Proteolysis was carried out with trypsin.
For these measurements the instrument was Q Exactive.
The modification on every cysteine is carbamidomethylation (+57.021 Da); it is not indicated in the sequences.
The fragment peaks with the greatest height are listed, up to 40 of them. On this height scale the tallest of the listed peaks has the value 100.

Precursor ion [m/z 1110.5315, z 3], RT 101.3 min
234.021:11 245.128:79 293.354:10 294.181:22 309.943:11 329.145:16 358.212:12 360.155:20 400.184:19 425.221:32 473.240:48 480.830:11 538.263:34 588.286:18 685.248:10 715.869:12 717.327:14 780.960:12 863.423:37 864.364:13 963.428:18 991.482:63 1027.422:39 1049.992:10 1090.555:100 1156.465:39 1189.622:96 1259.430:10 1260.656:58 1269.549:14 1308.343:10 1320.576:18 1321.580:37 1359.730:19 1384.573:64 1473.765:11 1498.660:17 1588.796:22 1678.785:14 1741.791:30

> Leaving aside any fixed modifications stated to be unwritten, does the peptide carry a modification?
Reportable modification: yes; oxidation on M23.

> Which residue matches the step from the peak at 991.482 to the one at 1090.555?
The residue matching the gap of 99.073 is valine (V), residue mass 99.068.

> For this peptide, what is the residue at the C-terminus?
K (lysine).

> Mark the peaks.
245.128  PF internal
294.181  y2
329.145  VND internal
358.212  PFI internal
360.155  DPF internal
400.184  AVND internal
425.221  y3
473.240  DPFI internal
538.263  b5
588.286  y4
717.327  y5
863.423  b8
864.364  y6
963.428  y7-CH4SO
991.482  b9
1027.422  y7
1090.555  b10
1156.465  y8
1189.622  b11
1260.656  b12
1269.549  y9
1320.576  y10-CH4SO
1359.730  b13
1384.573  y10
1473.765  b14
1588.796  b15
1741.791  y13

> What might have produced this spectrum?
* ASLEHPEVQVVAVNDPFIDLEYM(+15.99)EYMFK 99%

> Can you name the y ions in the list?
y2, y3, y4, y5, y6, y7, y8, y9, y10 and y13.

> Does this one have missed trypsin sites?
Missed cleavages: none.